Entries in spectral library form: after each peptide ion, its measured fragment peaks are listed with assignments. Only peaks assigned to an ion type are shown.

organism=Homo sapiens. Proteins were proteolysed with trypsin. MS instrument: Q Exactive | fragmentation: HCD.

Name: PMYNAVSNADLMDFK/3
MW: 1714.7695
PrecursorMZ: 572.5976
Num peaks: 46
104.053 80 Imm-M
120.081 173 Imm-F
129.102 217 y1-H2O+
130.086 76 y1-NH3+
136.076 101 Imm-Y
147.113 160 y1+
158.092 49 internal NA-CO
186.087 96 internal NA
201.106 151 a2+
201.123 102 internal DL-CO
202.082 170 internal SN
229.100 231 b2+
229.118 76 internal DL
247.075 51 internal MD
273.119 42 internal SNA
276.171 46 y2-H2O+
278.114 99 internal YN
285.154 46 internal NAV
294.181 629 y2+
301.114 51 internal NAD
349.150 121 internal YNA
360.159 95 internal DLM
388.146 78 internal SNAD
392.163 183 b3+
409.208 259 y3+
475.185 83 internal DLMD
478.211 50 a4+
480.190 42 internal MYNA
489.178 46 b4-NH3+
506.206 493 b4+
540.248 400 y4+
549.248 230 a5+
560.216 225 b5-NH3+
577.243 999 b5+
648.315 54 a6+
653.332 401 y5+
659.283 50 b6-NH3+
676.312 128 b6+
745.330 44 b7-H2O+
768.358 471 y6+
839.395 277 y7+
936.411 59 y8-NH3+
953.440 146 y8+
1023.446 183 y9-NH3+
1040.470 367 y9+
1063.451 40 b10+
Conf.: 99%

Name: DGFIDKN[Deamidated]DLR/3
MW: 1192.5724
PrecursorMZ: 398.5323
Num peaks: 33
120.081 999 Imm-F
145.061 145 a2+
158.092 31 y1-NH3+
173.056 82 b2+
175.119 145 y1+
177.102 113 internal GF-CO
201.123 65 internal ID-CO
205.097 39 internal GF
229.118 42 internal ID
233.165 135 internal FI-CO
244.129 103 internal DK
261.159 23 internal FI
271.176 32 y2-NH3+
288.203 901 y2+
315.166 61 y5-NH3++
320.124 34 b3+
323.679 124 y5++
359.156 53 internal DKN[Deamidated]
372.187 30 y6-H2O++
381.192 225 y6++
403.230 222 y3+
428.729 38 y7-H2O++
437.734 183 y7++
472.241 39 internal IDKN[Deamidated]
474.183 66 internal DKN[Deamidated]D
501.231 36 y4-NH3+
511.268 24 y8++
518.256 481 y4+
539.779 30 y9++
646.351 192 y5+
743.369 22 y6-H2O+
761.377 299 y6+
874.460 25 y7+
Conf.: 99%